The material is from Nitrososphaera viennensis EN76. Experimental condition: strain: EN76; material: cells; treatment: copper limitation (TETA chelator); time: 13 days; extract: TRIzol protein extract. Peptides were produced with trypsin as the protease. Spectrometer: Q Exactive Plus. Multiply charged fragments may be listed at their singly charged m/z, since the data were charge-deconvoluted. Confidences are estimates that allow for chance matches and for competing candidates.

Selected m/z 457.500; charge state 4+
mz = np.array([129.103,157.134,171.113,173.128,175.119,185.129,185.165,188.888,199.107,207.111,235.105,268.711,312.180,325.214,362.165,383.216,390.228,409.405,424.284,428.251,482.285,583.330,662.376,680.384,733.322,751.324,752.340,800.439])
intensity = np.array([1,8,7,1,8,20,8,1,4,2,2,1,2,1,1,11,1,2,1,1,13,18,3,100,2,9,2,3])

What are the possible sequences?
FSDKDASIALVPTVAHR [confident, 99%]

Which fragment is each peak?
mz,ion
175.119,y1 +R
312.180,y2 +H
383.216,y3 +A
482.285,y4 +V
583.330,y5 +T
680.384,y6 +P
390.228,y7^2+ +V
235.105,b2 +FS
751.324,b7
662.376,y6-H2O
733.322,b7-H2O
207.111,a2
157.134,int. IA-CO
171.113,int. VA
185.129,int. IA
199.107,int. PT

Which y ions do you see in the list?
y1, y2, y3, y4, y5, y6 and y7.

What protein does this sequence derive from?
2,3-bisphosphoglycerate-independent phosphoglycerate mutase (apgM, A0A060HI05), residues 141 to 157.

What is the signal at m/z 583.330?
The peak at m/z 583.330 comes from y5, that is, the last 5 residues (TVAHR), charge 1+.

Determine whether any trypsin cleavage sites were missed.
Missed cleavage count: 1; located after K4.